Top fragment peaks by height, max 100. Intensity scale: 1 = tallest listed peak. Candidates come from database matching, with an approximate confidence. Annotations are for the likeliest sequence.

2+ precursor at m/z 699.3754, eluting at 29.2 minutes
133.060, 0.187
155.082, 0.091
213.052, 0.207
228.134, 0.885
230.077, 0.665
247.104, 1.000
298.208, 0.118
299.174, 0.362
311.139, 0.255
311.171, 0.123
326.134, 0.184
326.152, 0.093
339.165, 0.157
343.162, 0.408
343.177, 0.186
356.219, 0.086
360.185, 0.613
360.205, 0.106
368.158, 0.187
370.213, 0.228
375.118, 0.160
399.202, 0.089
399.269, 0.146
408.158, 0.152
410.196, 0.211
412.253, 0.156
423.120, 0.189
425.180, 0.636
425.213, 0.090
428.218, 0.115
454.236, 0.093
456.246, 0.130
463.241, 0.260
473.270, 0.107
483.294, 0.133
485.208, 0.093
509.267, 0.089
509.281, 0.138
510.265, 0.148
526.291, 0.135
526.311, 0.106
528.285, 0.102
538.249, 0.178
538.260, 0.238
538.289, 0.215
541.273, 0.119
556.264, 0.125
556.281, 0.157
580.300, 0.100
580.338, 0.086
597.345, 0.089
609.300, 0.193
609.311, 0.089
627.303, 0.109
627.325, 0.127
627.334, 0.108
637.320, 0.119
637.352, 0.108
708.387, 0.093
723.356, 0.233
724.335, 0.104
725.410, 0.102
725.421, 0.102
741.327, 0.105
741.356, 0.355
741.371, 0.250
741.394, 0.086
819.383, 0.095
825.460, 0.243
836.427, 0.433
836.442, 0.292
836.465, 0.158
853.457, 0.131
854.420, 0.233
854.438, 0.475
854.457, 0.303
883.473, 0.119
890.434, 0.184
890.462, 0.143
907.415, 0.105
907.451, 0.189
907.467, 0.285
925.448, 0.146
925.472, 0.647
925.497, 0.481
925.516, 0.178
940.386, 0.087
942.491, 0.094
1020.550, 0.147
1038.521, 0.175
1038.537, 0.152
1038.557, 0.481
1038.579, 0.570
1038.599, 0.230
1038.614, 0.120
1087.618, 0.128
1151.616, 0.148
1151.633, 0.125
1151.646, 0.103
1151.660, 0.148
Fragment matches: y2 = 247.104 | internal-NI = 228.134 | y2-NH3 = 230.077 | b10 = 925.472 | b5-H2O = 425.180 | y3 = 360.185 | b11 = 1038.557 | b9 = 854.438 | b9-H2O = 836.427 | y3-NH3 = 343.162 | b8 = 741.356 | b10-H2O = 907.467 | b3-H2O = 311.139 | y8-NH3 = 825.460 | b6-H2O = 538.260 | b8-H2O = 723.356 | b7-H2O = 609.300 | y1 = 133.060 | b4-H2O = 368.158 | b6 = 556.281 | internal-LANI = 412.253 | b11-H2O = 1020.550 | y4-NH3 = 456.246 | b7 = 627.303 | y4 = 473.270 | b8-NH3 = 724.335 | b12 = 1151.646
Best candidate: EAQGGLANIAILNN - 99%
Chemical formula: C59H100N18O21 | Cleavages seen: 8 of 13 | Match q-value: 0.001 | From protein: HLA class II histocompatibility antigen, DP alpha 1 chain (HLA-DPA1, P20036) | Observed mass: 1396.736 Da | Residues the ladder does not order: E1-L6

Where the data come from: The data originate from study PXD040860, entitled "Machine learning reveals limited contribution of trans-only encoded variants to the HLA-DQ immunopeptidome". Sample organism: Homo sapiens. HLA-DQ-bound peptides were purified with an HLA-DQ-specific antibody from 16 HLA-homozygous B lymphoblastoid cell lines covering 14 frequent HLA-DQ molecules. The data were used to train and evaluate a peptide presentation predictor and to test whether trans-only HLA-DQ alpha/beta variants contribute to the HLA-DQ immunopeptidome. Each cell line's eluate was fractionated by reversed-phase HPLC, and each fraction was run separately. The peptides under study were measured in the absence of a protease digestion step. Data acquired on TripleTOF 5600.